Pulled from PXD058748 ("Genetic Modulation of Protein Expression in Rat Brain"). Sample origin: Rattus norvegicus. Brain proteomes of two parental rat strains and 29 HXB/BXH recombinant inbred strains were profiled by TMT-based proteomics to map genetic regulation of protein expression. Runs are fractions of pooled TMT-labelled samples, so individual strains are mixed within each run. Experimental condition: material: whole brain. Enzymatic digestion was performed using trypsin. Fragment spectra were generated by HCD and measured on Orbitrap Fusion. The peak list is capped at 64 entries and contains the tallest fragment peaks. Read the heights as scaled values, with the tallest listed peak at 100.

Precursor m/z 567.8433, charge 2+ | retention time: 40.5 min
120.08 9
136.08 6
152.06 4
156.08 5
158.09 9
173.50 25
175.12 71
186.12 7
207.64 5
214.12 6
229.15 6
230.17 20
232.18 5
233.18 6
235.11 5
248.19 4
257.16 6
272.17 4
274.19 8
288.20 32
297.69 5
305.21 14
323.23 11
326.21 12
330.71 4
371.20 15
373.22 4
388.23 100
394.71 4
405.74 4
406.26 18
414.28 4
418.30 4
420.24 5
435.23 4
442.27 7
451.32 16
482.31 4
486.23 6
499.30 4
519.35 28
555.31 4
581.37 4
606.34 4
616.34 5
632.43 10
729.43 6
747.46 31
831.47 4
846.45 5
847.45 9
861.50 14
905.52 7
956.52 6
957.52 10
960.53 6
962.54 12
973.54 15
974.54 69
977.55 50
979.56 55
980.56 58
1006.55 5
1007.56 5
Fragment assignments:
mz,ion
158.09,y(1)-NH3
175.12,y(1)
257.16,y(2)-NH3
274.19,y(2)
305.21,intact tag
371.20,y(3)-NH3
388.23,y(3)
406.26,b(1)
486.23,y(4)-NH3
519.35,b(2)
616.34,y(5)
632.43,b(3)
729.43,y(6)
747.46,b(4)
861.50,b(5)
Rank 1: (+304.21)-TILDNVR, near certain, 99%
Mods: a TMTpro tag on the N-terminus
Elemental formula: C43[13C]7H88N12[15N]2O15
Explained intensity: 38%
Bonds covered: 6 of 6
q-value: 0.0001
Protein match: Secernin 3 (Scrn3, A0A0G2K189)
Measured neutral mass: 1133.672 Da